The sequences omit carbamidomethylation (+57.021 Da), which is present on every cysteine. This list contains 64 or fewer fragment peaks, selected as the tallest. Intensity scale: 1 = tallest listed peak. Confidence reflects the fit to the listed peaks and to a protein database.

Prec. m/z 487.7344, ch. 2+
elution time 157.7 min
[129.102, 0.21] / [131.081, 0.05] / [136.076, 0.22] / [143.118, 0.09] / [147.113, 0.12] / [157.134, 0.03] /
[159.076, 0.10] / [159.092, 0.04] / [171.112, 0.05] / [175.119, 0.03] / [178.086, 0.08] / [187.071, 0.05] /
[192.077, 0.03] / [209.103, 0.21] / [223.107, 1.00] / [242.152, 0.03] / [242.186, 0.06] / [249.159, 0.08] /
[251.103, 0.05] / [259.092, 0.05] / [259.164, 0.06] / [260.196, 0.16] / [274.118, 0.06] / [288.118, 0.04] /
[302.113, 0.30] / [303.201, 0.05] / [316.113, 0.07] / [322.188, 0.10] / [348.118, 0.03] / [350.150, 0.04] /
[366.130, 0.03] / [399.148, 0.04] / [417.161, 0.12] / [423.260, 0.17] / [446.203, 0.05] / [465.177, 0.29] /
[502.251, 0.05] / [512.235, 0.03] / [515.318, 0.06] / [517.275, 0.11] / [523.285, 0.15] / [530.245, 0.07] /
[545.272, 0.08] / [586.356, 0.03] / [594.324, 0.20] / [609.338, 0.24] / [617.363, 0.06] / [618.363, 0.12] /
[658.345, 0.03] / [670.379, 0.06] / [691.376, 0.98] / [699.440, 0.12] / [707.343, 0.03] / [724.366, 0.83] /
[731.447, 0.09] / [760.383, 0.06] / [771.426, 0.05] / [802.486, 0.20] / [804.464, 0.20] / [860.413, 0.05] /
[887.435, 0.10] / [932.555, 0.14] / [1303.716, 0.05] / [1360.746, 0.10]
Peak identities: 147.113 = y1 +K, 260.196 = y2 +L, 423.260 = y3 +Y, 609.338 = y4 +W, 724.366 = y5 +D, 887.435 = y6 +Y, 251.103 = b2 +SY, 366.130 = b3 +D, 129.102 = y1-H2O, 242.186 = y2-H2O, 707.343 = y5-NH3, 348.118 = b3-H2O, 223.107 = a2, 465.177 = int(YDW), 136.076 = imm. Y, 159.092 = imm. W
Plausible peptides:
#1 SYDWYLK (99%)
Modified residues: none
Molecular formula: C48H63N9O13
Error: -0.3 ppm
Explained intensity: 42%
Backbone bonds with an ion: 6 of 6
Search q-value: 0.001

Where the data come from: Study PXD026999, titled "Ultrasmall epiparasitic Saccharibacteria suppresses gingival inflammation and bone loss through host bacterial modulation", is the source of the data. The sample was taken from Schaalia odontolytica. Experimental condition: material: cell wall; medium: brain heart infusion (BHI) broth; time: 24 h growth; extract: mutanolysin-released cell wall proteins. The sample was digested using trypsin. The instrument used was Orbitrap Fusion.